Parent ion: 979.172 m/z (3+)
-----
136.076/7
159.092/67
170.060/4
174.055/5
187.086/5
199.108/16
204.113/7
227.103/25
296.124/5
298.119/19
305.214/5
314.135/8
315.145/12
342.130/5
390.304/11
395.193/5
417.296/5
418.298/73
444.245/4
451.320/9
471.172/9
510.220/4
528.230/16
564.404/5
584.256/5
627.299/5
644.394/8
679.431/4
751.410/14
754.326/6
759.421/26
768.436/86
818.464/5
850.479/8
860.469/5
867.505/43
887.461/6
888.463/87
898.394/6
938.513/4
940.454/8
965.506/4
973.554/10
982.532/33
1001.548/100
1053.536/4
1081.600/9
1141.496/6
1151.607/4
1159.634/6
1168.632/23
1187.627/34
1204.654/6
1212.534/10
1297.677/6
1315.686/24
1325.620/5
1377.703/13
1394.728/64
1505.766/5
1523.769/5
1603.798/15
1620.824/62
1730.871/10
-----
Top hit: (+304.21)-IPEDEIWQPEPESVDVPARPITN
Reliability: secure
Share of listed intensity explained: 87%
Cleavages seen: 16 of 22
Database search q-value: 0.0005
Protein's organism: Rattus norvegicus
Order taken from the database: P2-E3, P17-R19, P20-N23
Interpreted peaks:
-----
136.076/7 (?)
159.092/67 (imm(W))
170.060/4 (?)
174.055/5 (?)
187.086/5 (?)
199.108/16 (internal-PE-CO)
204.113/7 (?)
227.103/25 (internal-PE)
296.124/5 (internal-PES-H2O)
298.119/19 (?)
305.214/5 (cleaved tag)
314.135/8 (internal-PES)
315.145/12 (internal-WQ)
342.130/5 (internal-PED)
390.304/11 (a1)
395.193/5 (?)
417.296/5 (?)
418.298/73 (b1)
444.245/4 (y4)
451.320/9 (?)
471.172/9 (internal-PEDE)
510.220/4 (?)
528.230/16 (internal-PESVD)
564.404/5 (?)
584.256/5 (internal-PEDEI)
627.299/5 (internal-PESVDV)
644.394/8 (b3)
679.431/4 (?)
751.410/14 (y7-NH3)
754.326/6 (?)
759.421/26 (b4)
768.436/86 (y7)
818.464/5 (?)
850.479/8 (y8-NH3)
860.469/5 (a5)
867.505/43 (y8)
887.461/6 (?)
888.463/87 (b5)
898.394/6 (?)
938.513/4 (?)
940.454/8 (?)
965.506/4 (y9-NH3)
973.554/10 (a6)
982.532/33 (y9)
1001.548/100 (b6)
1053.536/4 (?)
1081.600/9 (y10)
1141.496/6 (?)
1151.607/4 (y11-NH3)
1159.634/6 (a7)
1168.632/23 (y11)
1187.627/34 (b7)
1204.654/6 (?)
1212.534/10 (?)
1297.677/6 (y12)
1315.686/24 (b8)
1325.620/5 (?)
1377.703/13 (y13-NH3)
1394.728/64 (y13)
1505.766/5 (y14-H2O)
1523.769/5 (y14)
1603.798/15 (y15-NH3)
1620.824/62 (y15)
1730.871/10 (y16-H2O)
-----

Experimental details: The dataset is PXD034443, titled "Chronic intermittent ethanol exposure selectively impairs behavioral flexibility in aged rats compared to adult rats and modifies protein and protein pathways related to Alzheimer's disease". The material is from Rattus norvegicus. Conditions of this sample: material: hippocampus; time: young adult (8 weeks old at start); tmt mix: ethanol gavage and water gavage rats; fraction: 10. Protease for the digest: trypsin. The peptides were measured on Q Exactive HF.